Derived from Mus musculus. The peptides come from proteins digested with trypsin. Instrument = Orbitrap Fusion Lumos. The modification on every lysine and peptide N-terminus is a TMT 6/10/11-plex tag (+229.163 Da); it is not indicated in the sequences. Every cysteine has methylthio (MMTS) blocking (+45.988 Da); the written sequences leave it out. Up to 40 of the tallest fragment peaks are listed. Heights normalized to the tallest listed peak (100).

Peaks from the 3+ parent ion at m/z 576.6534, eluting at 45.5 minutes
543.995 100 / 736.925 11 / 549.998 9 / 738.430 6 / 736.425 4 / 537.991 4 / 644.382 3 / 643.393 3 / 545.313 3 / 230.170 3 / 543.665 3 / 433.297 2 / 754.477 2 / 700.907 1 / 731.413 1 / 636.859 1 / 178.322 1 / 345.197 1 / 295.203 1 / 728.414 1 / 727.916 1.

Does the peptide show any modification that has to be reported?
Yes, this peptide carries phosphorylation on S8.

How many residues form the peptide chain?
Residue count: 11.

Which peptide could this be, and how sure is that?
- DSLVSQLS[Phospho]RGK, 0.95

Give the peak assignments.
433.30  y2
295.20  y3++
345.20  b1
545.31  b3
644.38  b4
731.41  b5
643.39  y10-H3PO4++
544.00  precursor-H3PO4+++
230.17  whole tag

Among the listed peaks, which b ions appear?
b1, b3, b4 and b5.

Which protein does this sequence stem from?
Myosin-1 (Myh1, Q5SX40), residues 1302 to 1312.

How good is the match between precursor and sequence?
Compared with the calculated m/z (576.6534), the error amounts to 0.0 ppm.

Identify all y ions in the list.
y2 and y3.